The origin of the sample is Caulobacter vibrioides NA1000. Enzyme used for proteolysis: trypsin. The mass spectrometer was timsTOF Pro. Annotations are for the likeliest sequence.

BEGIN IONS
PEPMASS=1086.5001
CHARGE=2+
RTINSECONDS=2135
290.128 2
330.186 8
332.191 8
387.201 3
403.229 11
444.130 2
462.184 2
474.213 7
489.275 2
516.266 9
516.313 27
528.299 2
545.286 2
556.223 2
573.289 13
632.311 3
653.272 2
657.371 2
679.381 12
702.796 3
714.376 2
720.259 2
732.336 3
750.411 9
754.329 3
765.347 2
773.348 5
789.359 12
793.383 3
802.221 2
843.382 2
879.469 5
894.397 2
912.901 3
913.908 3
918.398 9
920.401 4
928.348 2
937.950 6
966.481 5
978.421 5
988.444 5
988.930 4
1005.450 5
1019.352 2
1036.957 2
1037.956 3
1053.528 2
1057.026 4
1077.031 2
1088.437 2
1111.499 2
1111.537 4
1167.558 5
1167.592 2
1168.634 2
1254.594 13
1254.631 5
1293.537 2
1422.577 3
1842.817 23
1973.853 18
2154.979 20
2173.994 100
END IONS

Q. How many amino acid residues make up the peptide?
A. Residue count: 21.

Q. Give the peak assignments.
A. 330.19 b3; 332.19 y3; 403.23 y4; 474.21 internal VMWG; 516.27 b4; 516.31 y5; 545.29 a5; 573.29 b5; 679.38 y6; 750.41 y7; 789.36 b7; 879.47 y8; 912.90 y18-H2O(2+); 918.40 b8; 966.48 y9; 978.42 y19-H2O(2+); 1005.45 b9; 1036.96 y20(2+); 1053.53 y10; 1167.56 y12; 1254.59 y13; 1293.54 b13; 1422.58 b14; 1842.82 y18; 1973.85 y19

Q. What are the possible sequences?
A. {"VVMWGSEESGGSSEAYLAANK": "confident"}

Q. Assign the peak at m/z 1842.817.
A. The signal at m/z 1842.817 corresponds to y18, namely the last 18 residues (WGSEESGGSSEAYLAANK), charge 1+.

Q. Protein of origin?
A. Carboxypeptidase Q (CCNA_02627, A0A0H3CB13), residues 316 to 336.

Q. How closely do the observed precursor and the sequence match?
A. The calculated m/z equals 1086.4993; accordingly, the error equals +0.7 ppm.